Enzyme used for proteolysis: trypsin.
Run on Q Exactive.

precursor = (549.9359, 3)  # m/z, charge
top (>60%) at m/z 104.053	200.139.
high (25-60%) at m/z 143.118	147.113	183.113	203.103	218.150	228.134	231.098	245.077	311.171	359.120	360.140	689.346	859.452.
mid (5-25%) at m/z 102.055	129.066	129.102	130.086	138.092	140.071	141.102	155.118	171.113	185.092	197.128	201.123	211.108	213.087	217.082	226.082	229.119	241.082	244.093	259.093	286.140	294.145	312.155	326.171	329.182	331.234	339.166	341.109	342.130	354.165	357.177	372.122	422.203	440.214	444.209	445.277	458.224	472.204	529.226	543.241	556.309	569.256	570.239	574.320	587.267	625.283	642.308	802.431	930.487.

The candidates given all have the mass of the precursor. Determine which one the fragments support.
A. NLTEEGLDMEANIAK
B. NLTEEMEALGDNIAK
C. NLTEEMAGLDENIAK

Best fit: C

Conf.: 99%
Fragment ions: 102.055: Imm-E, 104.053: Imm-M, 129.066: int. AG, 129.102: y1-H2O, 130.086: y1-NH3, 143.118: int. GL-CO, 147.113: y1, 171.113: int. GL, 200.139: a2, 201.123: y2-NH3, 203.103: int. TE-CO, 211.108: b2-NH3, 213.087: int. TE-H2O, 217.082: int. DE-CO, 218.150: y2, 226.082: int. EN-H2O, 228.134: b2, 229.119: int. LD, 231.098: int. TE, 241.082: int. EE-H2O, 244.093: int. EN, 245.077: int. DE, 259.093: int. EE, 286.140: int. GLD, 311.171: b3-H2O, 312.155: b3-NH3, 329.182: b3, 331.234: y3, 339.166: int. ENI-H2O, 341.109: int. DEN-H2O, 342.130: int. TEE-H2O, 357.177: int. ENI, 359.120: int. DEN, 360.140: int. TEE, 440.214: b4-H2O, 445.277: y4, 458.224: b4, 472.204: int. LDEN, 556.309: y5-H2O, 569.256: b5-H2O, 570.239: b5-NH3, 574.320: y5, 587.267: b5, 689.346: y6, 802.431: y7, 859.452: y8, 930.487: y9